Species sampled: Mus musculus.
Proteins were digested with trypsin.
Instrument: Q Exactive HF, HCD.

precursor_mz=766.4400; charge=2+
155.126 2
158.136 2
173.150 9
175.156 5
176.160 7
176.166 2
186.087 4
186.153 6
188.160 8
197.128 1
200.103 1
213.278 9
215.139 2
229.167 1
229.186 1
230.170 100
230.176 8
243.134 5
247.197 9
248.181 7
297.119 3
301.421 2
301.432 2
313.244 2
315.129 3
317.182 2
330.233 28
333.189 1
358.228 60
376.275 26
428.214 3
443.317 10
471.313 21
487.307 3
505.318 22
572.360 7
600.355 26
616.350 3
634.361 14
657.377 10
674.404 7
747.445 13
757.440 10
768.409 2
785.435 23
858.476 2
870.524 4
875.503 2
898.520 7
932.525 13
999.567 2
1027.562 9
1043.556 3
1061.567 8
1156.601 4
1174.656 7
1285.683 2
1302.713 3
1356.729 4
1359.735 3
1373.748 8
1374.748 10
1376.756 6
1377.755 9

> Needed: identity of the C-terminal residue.
Lysine (K).

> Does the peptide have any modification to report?
Yes, it is modified: a TMT 6/10/11-plex tag on the N-terminus and a TMT 6/10/11-plex tag on K9.

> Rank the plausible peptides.
  (+229.16)-QLEGQLEEK(+229.16) | 99%

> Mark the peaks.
{"internal GQ": 186.087, "internal LE-CO": 215.139, "tag ion": 230.170, "internal LE": 243.134, "internal EGQ-H2O": 297.119, "internal EGQ": 315.129, "a1": 330.233, "b1": 358.228, "y1": 376.275, "internal LEGQ": 428.214, "a2": 443.317, "b2": 471.313, "y2-H2O": 487.307, "y2": 505.318, "a3": 572.360, "b3": 600.355, "y3-H2O": 616.350, "y3": 634.361, "b4": 657.377, "y4": 747.445, "precursor-H2O++": 757.440, "b5-NH3": 768.409, "b5": 785.435, "y5-NH3": 858.476, "a6": 870.524, "y5": 875.503, "b6": 898.520, "y6": 932.525, "a7": 999.567, "b7": 1027.562, "y7-H2O": 1043.556, "y7": 1061.567, "b8": 1156.601, "y8": 1174.656}

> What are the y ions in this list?
y1, y2, y3, y4, y5, y6, y7 and y8.

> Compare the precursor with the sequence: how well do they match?
Error in ppm: -0.3 (calculated m/z 766.4402).